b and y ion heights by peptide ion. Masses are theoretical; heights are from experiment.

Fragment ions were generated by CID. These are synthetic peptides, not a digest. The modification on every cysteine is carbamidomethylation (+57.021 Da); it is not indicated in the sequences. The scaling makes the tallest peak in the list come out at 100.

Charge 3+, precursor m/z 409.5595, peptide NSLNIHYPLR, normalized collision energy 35
175.119  2 y1;
202.082  13 b2;
274.663  1 y4++;
315.166  3 b3;
340.180  2 b6++;
343.193  3 y5++;
385.256  6 y3;
399.735  11 y6++;
456.756  40 y7++;
513.298  100 y8++;
548.319  12 y4;
556.814  33 y9++

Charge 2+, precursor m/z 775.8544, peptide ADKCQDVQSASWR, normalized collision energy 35
315.166  3 b3;
361.198  8 y2;
417.217  1 y7++;
448.230  26 y3;
473.208  2 b8++;
474.730  1 y8++;
475.197  19 b4;
519.267  17 y4;
603.255  8 b5;
606.299  42 y5;
618.775  5 y10++;
682.822  100 y11++;
718.282  34 b6;
734.358  51 y6;
740.336  20 y12++;
817.351  15 b7;
833.426  57 y7;
945.409  13 b8;
948.453  36 y8;
1032.442  5 b9;
1076.512  39 y9;
1103.479  12 b10;
1190.511  7 b11;
1236.543  53 y10;
1376.590  6 b12

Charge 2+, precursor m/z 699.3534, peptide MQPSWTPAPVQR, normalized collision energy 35
260.106  8 b2;
499.299  6 y4;
570.336  100 y5;
630.270  8 b5;
633.833  2 y11++;
667.389  30 y6;
731.318  13 b6;
768.436  17 y7;
899.408  3 b8;
954.516  4 y8;
1041.548  2 y9;
1138.600  47 y10;
1223.588  1 b11

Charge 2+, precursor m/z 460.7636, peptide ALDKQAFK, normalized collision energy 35
147.113  15 y1;
185.128  18 b2;
214.629  59 b4++;
247.142  8 y4++;
294.181  21 y2;
300.155  13 b3;
311.190  10 y5++;
314.177  3 b6++;
365.218  15 y3;
368.703  51 y6++;
387.711  3 b7++;
425.245  31 y7++;
428.250  33 b4;
493.277  15 y4;
556.309  10 b5;
621.372  31 y5;
627.346  23 b6;
736.399  100 y6;
774.414  44 b7

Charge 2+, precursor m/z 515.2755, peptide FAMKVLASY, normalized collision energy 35
182.081  48 y1;
219.113  39 b2;
269.113  61 y2;
340.150  38 y3;
340.703  7 y6++;
350.153  7 b3;
406.223  5 y7++;
424.739  12 b8++;
453.234  10 y4;
478.248  7 b4;
552.303  9 y5;
577.317  13 b5;
680.398  24 y6;
690.401  87 b6;
761.438  92 b7;
811.438  100 y7;
848.470  78 b8;
882.475  9 y8

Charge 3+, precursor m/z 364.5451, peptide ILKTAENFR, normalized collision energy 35
175.119  2 y1;
227.175  11 b2;
228.663  1 b4++;
322.187  4 y2;
328.703  4 b6++;
355.270  5 b3;
433.230  100 y7++;
436.230  8 y3;
489.772  64 y8++;
565.273  2 y4;
737.358  4 y6

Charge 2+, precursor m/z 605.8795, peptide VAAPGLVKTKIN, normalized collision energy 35
242.150  3 b3;
246.145  2 y2;
339.203  2 b4;
374.240  2 y3;
419.263  6 b9++;
436.782  2 y8++;
475.287  4 y4;
483.311  2 b10++;
485.308  100 y9++;
509.308  4 b6;
520.827  34 y10++;
539.853  27 b11++;
556.345  5 y11++;
702.451  9 y6;
815.535  2 y7;
837.519  6 b9;
872.556  3 y8;
965.614  5 b10;
969.609  13 y9;
1040.646  2 y10;
1078.698  3 b11